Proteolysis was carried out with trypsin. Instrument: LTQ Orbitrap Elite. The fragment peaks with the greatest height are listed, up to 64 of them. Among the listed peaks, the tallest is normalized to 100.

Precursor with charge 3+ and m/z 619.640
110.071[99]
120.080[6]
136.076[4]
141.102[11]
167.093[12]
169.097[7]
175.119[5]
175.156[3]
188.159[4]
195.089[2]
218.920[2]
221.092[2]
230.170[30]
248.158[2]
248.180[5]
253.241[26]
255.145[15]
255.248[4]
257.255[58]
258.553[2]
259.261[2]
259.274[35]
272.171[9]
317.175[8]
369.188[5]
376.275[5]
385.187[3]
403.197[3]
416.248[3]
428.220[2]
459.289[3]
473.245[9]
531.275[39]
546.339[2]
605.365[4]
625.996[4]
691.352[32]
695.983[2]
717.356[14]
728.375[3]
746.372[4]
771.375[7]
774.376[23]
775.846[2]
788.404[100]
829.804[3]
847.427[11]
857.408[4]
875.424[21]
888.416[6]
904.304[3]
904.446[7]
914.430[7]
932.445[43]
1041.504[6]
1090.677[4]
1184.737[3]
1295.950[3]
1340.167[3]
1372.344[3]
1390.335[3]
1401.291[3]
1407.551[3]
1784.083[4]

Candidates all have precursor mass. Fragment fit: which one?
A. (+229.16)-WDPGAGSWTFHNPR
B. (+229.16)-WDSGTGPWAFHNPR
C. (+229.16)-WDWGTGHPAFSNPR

Option C: (+229.16)-WDWGTGHPAFSNPR. Counting the matched b and y ions gives 5 for A, 4 for B and 11 for C.

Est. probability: 99%
Fragment annotation: y1 at 175.119, y2 at 272.171, y4 at 473.245, y6 at 691.352, y7 at 788.404, b1 at 416.248, b2 at 531.275, b3 at 717.356, b4 at 774.376, b5 at 875.424, b6 at 932.445, y2-NH3 at 255.145, y3-NH3 at 369.188, y7-NH3 at 771.375, b5-H2O at 857.408, b6-H2O at 914.430, a5 at 847.427, a6 at 904.446, int(PA-CO) at 141.102, int(GH-CO) at 167.093, int(PA) at 169.097, int(GH) at 195.089, int(PAFS) at 403.197, Imm-H at 110.071, Imm-F at 120.080, intact tag at 230.170